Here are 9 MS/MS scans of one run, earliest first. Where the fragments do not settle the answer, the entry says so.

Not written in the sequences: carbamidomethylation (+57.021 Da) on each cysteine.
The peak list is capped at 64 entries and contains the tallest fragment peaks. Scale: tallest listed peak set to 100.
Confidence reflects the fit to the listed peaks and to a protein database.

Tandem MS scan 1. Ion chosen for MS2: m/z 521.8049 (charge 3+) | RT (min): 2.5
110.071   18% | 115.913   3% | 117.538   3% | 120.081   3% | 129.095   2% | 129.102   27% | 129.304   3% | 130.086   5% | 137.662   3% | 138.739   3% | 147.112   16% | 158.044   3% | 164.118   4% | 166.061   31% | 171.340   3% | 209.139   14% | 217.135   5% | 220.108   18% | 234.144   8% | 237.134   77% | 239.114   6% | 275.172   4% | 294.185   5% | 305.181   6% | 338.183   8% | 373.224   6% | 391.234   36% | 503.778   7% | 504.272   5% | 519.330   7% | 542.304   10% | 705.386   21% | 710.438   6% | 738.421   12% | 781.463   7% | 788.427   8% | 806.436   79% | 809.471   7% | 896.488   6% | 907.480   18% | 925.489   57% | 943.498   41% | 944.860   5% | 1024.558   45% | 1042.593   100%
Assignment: no peptide assigned
Measured neutral mass: 1562.393 Da

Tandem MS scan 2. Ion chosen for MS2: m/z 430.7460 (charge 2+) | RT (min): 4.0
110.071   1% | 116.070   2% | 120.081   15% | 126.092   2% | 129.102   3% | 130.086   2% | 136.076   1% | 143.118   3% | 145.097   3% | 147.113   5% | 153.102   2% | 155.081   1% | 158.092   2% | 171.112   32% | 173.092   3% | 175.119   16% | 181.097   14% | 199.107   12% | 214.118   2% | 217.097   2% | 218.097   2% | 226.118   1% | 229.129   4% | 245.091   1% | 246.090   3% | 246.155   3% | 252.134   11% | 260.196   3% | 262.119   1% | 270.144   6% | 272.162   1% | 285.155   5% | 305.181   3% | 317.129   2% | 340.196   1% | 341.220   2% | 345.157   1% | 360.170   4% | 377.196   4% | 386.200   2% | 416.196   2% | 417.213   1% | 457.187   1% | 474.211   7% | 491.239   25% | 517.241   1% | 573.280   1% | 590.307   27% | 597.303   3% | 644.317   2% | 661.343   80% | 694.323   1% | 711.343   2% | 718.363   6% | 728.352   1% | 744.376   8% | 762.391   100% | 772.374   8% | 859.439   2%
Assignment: unidentified
Measured neutral mass: 859.477 Da

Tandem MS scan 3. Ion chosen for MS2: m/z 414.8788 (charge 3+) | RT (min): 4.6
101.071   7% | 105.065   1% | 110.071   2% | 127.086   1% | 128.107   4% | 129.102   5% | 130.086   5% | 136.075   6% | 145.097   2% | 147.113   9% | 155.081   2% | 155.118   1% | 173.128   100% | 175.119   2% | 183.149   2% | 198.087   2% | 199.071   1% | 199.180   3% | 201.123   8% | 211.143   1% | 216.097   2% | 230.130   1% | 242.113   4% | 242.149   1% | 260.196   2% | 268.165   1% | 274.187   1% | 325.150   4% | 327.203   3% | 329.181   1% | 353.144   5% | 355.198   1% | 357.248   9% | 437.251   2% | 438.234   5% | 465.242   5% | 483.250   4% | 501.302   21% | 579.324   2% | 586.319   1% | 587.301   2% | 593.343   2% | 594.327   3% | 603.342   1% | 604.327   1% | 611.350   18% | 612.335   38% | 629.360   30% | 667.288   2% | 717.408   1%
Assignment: unidentified
Measured neutral mass: 1241.615 Da

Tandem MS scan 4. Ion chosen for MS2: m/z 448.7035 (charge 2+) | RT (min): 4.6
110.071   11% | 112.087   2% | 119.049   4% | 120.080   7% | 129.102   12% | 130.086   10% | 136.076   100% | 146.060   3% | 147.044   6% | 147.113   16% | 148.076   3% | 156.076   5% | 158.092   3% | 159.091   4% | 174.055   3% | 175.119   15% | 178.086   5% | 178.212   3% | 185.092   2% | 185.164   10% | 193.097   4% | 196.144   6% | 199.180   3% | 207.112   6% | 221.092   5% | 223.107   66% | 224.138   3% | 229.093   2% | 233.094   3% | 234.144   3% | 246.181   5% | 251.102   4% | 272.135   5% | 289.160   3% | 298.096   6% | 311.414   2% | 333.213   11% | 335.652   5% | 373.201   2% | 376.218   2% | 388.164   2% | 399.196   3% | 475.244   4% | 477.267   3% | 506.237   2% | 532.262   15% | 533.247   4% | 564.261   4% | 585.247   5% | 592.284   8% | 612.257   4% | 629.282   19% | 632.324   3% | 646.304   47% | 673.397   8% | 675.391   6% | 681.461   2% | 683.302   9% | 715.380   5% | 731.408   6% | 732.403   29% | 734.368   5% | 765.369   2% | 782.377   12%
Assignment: no confident match
Measured neutral mass: 895.392 Da

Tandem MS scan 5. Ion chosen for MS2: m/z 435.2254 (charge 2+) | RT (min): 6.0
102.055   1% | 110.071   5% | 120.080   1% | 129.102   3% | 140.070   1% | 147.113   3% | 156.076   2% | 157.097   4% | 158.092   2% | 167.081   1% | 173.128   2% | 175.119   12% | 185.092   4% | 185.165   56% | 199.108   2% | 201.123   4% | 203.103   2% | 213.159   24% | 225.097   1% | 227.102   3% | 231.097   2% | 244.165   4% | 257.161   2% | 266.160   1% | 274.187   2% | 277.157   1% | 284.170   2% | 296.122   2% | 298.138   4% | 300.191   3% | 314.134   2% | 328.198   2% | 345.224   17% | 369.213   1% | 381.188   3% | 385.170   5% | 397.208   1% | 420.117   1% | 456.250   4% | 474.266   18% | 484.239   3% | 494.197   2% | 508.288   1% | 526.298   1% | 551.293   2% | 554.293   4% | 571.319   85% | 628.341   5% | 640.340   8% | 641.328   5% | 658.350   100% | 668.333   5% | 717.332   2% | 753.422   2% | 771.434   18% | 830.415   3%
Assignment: not identified
Measured neutral mass: 868.436 Da

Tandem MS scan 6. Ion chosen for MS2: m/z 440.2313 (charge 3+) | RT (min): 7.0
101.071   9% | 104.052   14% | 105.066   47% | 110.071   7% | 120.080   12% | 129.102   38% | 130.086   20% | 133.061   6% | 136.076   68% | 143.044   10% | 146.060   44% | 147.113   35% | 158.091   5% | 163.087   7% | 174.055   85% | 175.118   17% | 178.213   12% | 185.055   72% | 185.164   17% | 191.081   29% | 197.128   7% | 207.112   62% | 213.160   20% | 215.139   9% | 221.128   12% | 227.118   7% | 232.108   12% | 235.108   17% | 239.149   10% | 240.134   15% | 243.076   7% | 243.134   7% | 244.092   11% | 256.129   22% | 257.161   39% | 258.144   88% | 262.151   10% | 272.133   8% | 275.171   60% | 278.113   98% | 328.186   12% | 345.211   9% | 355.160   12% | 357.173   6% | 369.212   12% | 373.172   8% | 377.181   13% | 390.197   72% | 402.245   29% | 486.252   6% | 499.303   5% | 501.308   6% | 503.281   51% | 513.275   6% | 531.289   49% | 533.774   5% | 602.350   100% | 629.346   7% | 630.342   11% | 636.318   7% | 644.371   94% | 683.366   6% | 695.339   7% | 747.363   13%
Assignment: no peptide assigned
Measured neutral mass: 1317.672 Da

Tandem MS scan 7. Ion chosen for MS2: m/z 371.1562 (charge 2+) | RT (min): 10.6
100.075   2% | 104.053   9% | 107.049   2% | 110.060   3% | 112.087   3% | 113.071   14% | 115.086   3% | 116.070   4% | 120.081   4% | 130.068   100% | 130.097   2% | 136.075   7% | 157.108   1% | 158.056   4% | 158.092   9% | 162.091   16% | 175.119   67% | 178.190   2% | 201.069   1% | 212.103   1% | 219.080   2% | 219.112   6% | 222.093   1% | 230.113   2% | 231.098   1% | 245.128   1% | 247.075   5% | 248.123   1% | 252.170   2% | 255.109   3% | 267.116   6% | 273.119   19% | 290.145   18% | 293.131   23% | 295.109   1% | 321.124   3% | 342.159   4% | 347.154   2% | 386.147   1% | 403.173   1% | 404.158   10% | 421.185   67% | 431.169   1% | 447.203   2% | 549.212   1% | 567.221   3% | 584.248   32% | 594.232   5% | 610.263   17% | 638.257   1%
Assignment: unidentified
Measured neutral mass: 740.298 Da

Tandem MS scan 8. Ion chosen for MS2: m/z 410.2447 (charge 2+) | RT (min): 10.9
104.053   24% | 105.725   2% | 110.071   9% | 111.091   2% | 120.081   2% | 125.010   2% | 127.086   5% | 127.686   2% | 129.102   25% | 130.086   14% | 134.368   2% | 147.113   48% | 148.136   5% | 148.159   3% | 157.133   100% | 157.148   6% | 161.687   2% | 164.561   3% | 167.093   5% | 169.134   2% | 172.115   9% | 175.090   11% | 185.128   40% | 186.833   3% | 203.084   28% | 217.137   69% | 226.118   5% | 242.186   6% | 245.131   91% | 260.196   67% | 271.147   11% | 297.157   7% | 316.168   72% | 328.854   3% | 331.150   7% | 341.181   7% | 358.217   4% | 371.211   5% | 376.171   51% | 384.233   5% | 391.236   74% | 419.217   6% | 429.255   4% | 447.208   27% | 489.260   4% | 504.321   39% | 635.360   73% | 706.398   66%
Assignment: no reliable match
Measured neutral mass: 818.475 Da

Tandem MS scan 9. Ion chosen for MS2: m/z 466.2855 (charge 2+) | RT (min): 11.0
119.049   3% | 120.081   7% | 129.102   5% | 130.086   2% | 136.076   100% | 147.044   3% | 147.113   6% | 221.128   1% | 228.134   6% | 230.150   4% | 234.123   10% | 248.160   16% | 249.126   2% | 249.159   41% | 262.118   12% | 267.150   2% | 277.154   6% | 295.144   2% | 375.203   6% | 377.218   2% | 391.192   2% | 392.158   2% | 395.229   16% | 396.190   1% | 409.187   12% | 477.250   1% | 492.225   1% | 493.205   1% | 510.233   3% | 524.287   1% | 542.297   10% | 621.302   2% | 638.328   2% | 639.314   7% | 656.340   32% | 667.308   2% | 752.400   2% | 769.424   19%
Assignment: not identified
Measured neutral mass: 930.556 Da

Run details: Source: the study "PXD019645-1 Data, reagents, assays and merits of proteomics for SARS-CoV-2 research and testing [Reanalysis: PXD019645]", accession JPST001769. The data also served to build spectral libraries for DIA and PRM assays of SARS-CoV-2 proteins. The protease here was trypsin. Acquisition was done on Orbitrap Fusion Lumos.